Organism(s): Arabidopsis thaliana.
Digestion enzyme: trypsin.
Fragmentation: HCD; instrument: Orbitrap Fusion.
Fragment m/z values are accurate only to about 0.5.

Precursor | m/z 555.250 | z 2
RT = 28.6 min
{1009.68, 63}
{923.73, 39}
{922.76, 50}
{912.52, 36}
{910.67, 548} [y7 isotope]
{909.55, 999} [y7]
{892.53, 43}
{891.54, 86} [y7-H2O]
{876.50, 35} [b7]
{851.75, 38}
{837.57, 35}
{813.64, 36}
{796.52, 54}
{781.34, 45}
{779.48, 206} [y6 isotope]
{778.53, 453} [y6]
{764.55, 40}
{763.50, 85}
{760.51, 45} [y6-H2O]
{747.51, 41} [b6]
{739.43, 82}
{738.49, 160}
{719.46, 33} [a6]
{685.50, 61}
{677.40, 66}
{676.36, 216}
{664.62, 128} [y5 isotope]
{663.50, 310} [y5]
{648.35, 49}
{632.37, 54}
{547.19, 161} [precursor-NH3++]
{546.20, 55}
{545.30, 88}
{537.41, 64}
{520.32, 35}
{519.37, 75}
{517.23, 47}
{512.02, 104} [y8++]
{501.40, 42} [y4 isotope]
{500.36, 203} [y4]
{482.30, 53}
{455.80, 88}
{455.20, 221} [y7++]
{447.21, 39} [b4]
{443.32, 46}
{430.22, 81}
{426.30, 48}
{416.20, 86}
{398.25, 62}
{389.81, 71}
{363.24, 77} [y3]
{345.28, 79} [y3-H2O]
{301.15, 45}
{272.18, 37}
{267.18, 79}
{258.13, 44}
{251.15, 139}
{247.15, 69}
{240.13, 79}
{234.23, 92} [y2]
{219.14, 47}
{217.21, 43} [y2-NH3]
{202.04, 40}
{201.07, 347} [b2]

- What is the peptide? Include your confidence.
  {"SLMDYHESK": "confident"}

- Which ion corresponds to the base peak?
  m/z 909.55 represents y7, namely the last 7 residues (MDYHESK), charge 1+.

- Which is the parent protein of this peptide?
  ATP-dependent RNA helicase DEAH11, chloroplastic (At4g01020, P0CE10), residues 1468 to 1476 (not unique: other genes encoding it, 3).

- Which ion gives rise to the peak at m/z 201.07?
  mz=201.07; ion=b2; description=the first 2 residues (SL), charge 1+